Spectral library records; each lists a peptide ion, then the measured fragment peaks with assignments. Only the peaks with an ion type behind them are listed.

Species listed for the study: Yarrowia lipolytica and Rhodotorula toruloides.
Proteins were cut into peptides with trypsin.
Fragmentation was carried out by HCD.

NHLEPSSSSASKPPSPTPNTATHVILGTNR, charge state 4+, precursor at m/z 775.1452
110.070 391 immonium H
216.133 738 int(SK)
235.082 653 b2-NH3
252.108 1883 b2
348.167 175 b3-NH3
365.193 986 b3
447.232 596 y4
455.268 518 y8^2
477.210 337 b4-NH3
494.235 1511 b4
560.313 674 y5
592.652 190 y17^3
625.002 4838 y18^3
673.398 1400 y6
697.381 1064 y13^2
746.633 289 y29^4
770.643 571 prec-H2O^4
770.891 1125 prec-NH3^4
772.468 819 y7
796.430 980 y15^2
809.060 278 b24^3
830.945 232 y16-H2O^2
839.948 437 y16^2
852.913 249 b17^2
868.783 3098 y26^3
888.473 1240 y17^2
909.521 453 y8
911.800 690 y27^3
921.400 181 b9-H2O
927.994 501 y18-H2O^2
936.999 9999 y18^2
949.491 671 y28^3
992.446 323 b10-H2O
1001.045 361 y19^2
1010.455 490 b10
1086.025 160 b22-H2O^2
1095.026 370 b22^2
1097.485 915 b11
1208.558 185 b12-NH3
1210.628 237 y24^2
1225.578 1197 b12
1302.682 285 y26^2
1393.750 555 y13
Estimated probability: 99%

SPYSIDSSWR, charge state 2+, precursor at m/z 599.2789
136.075 3938 immonium Y
157.096 3466 a2
175.118 1317 y1
185.091 2556 b2
223.106 387 int(YS-CO)
233.127 903 int(PY-CO)
251.101 543 int(YS)
261.122 534 int(PY)
330.144 991 b3-H2O
348.154 1988 b3
417.176 1229 b4-H2O
435.186 1005 b4
448.229 490 y3
498.231 222 y8-H2O^2
507.238 539 y8^2
530.260 463 b5-H2O
535.261 2549 y4
546.758 508 y9-H2O^2
555.763 3925 y9^2
576.265 258 int(PYSID)
590.277 1013 prec-H2O^2
650.288 4792 y5
663.294 232 b6
763.371 4038 y6
832.391 447 y7-H2O
850.403 9999 y7
995.449 445 y8-H2O
1013.465 7026 y8
1023.448 307 b9
1110.516 255 y9
Estimated probability: 99%

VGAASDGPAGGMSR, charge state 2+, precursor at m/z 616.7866
129.102 1090 a2
157.097 2245 b2
175.119 1369 y1
228.134 4347 b3
262.150 1274 y2
271.177 2202 a4
299.172 1597 b4
507.231 1982 y5
675.333 3894 y7
732.352 9999 y8
847.381 5841 y9
934.414 9117 y10
1005.450 4133 y11
Estimated probability: 99%